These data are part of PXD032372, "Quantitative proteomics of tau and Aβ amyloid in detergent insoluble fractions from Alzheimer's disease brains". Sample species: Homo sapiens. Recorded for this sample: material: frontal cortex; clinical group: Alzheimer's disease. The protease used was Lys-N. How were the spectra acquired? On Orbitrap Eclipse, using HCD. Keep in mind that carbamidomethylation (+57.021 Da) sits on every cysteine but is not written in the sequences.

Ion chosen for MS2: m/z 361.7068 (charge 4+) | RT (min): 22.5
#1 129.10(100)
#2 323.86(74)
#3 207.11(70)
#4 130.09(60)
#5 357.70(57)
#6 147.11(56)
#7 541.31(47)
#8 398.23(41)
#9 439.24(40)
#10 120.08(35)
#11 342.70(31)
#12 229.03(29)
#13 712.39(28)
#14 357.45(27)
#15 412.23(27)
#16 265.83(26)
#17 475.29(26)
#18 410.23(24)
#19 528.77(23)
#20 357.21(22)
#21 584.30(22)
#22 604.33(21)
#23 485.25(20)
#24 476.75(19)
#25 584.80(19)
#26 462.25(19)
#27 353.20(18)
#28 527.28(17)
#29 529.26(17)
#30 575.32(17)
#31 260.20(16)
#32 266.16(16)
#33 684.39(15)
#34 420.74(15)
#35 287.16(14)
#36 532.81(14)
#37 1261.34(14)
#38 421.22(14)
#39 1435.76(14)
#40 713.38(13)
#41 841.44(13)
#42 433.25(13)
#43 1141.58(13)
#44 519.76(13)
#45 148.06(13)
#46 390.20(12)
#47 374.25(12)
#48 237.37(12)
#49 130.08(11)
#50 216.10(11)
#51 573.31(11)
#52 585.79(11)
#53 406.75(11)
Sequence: KSFARIHETNLK
Match confidence: 0.99
Modifications: none | Precursor error: -0.9 ppm | Explained intensity: 48% | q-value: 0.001 | Source protein: Aconitate hydratase, mitochondrial (ACO2, Q99798) | Position in protein: 689-700
Explained peaks:
#1 129.10(100) (y1-H2O)
#2 323.86(74) (?)
#3 207.11(70) (?)
#4 130.09(60) (y1-NH3)
#5 357.70(57) (?)
#6 147.11(56) (y1)
#7 541.31(47) (y9 2+)
#8 398.23(41) (?)
#9 439.24(40) (y11 3+)
#10 120.08(35) (imm(F))
#11 342.70(31) (?)
#12 229.03(29) (?)
#13 712.39(28) (?)
#14 357.45(27) (precursor-NH3 4+)
#15 412.23(27) (b7-NH3 2+)
#16 265.83(26) (?)
#17 475.29(26) (y4)
#18 410.23(24) (y10 3+)
#19 528.77(23) (?)
#20 357.21(22) (precursor-H2O 4+)
#21 584.30(22) (b10-NH3 2+)
#22 604.33(21) (y5)
#23 485.25(20) (?)
#24 476.75(19) (b8-NH3 2+)
#25 584.80(19) (?)
#26 462.25(19) (internal SFAR)
#27 353.20(18) (?)
#28 527.28(17) (b9-NH3 2+)
#29 529.26(17) (?)
#30 575.32(17) (?)
#31 260.20(16) (y2)
#32 266.16(16) (?)
#33 684.39(15) (?)
#34 420.74(15) (b7 2+)
#35 287.16(14) (b5-NH3 2+)
#36 532.81(14) (?)
#37 1261.34(14) (?)
#38 421.22(14) (?)
#39 1435.76(14) (?)
#40 713.38(13) (?)
#41 841.44(13) (?)
#42 433.25(13) (b11 3+)
#43 1141.58(13) (?)
#44 519.76(13) (?)
#45 148.06(13) (?)
#46 390.20(12) (?)
#47 374.25(12) (y3)
#48 237.37(12) (?)
#49 130.08(11) (?)
#50 216.10(11) (?)
#51 573.31(11) (b5-NH3)
#52 585.79(11) (?)
#53 406.75(11) (?)